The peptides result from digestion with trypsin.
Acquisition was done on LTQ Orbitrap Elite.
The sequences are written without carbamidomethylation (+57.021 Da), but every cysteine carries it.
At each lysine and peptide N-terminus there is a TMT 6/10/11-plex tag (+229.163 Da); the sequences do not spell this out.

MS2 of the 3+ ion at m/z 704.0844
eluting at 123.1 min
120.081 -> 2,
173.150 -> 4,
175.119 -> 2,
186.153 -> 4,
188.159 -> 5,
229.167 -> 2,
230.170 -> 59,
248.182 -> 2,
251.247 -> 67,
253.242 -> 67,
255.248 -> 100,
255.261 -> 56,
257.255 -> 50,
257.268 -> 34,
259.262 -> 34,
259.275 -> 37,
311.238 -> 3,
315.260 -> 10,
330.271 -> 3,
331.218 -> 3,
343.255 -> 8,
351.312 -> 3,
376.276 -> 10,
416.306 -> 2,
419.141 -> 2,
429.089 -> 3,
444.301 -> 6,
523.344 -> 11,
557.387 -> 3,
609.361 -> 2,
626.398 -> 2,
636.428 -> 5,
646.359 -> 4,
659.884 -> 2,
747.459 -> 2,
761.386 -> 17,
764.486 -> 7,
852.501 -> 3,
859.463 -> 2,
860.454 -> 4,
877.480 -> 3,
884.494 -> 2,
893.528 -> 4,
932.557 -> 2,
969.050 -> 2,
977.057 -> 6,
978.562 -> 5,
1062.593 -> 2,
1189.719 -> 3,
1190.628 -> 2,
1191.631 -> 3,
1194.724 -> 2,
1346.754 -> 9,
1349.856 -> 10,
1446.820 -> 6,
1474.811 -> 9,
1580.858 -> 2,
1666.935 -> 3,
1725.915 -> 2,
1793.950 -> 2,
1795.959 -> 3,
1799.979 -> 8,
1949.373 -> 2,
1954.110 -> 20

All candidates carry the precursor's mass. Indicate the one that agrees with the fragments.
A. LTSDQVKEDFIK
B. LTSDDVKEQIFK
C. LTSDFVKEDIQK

B fits best. Compare the matched b and y ions: 8 for A, 16 for B and 6 for C.

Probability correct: 99%
What each peak is: cleaved tag = 230.17, b5 = 761.39, y2 = 523.34, y7 = 1349.86, y1 = 376.28, a1 = 315.26, b9 = 1474.81, b8 = 1346.75, b1 = 343.26, y4 = 764.49, b2 = 444.30, a9 = 1446.82, y3 = 636.43, b4 = 646.36, y5 = 893.53, b6 = 860.45, y10 = 1666.94, y11++ = 884.49, b7++ = 609.36, Imm-F = 120.08, a2 = 416.31, y4-NH3 = 747.46